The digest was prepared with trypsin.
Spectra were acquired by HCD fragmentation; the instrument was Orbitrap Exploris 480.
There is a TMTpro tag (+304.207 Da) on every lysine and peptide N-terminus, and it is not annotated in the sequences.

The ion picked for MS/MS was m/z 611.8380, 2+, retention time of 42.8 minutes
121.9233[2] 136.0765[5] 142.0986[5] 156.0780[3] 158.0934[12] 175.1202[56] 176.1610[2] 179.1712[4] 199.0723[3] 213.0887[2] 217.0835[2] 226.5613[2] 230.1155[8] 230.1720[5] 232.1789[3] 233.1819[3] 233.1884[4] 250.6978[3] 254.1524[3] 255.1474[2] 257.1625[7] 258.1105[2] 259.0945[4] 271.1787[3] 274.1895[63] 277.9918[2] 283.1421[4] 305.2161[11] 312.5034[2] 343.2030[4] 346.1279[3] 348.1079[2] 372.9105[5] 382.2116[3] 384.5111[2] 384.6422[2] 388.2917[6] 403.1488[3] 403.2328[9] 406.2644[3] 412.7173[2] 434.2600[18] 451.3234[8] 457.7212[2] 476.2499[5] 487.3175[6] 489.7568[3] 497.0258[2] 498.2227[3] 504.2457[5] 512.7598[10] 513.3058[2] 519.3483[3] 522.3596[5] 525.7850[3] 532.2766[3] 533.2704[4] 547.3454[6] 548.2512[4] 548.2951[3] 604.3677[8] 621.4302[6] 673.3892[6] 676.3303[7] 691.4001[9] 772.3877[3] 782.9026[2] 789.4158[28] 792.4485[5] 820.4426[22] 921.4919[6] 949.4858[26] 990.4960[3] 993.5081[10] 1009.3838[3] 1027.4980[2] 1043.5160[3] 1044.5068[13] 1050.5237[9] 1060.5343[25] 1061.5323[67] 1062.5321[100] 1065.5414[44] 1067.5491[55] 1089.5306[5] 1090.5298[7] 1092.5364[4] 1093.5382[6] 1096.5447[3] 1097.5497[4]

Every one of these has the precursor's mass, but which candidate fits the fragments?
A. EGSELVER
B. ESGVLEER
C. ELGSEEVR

ELGSEEVR, candidate C. Matched fragment ions of the b and y series: 5 for A, 3 for B and 12 for C.

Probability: 99%
Assigned peaks:
274.1895 → y2
175.1202 → y1
789.4158 → y7
949.4858 → b6
820.4426 → b5
434.2600 → b1
158.0934 → y1-NH3
305.2161 → tag ion
691.4001 → b4
403.2328 → y3
604.3677 → b3
257.1625 → y2-NH3
676.3303 → y6
921.4919 → a6
547.3454 → b2
673.3892 → b4-H2O
792.4485 → a5
406.2644 → a1
403.1488 → int. GSEE
772.3877 → y7-NH3
519.3483 → a2
346.1279 → int. SEE
532.2766 → y4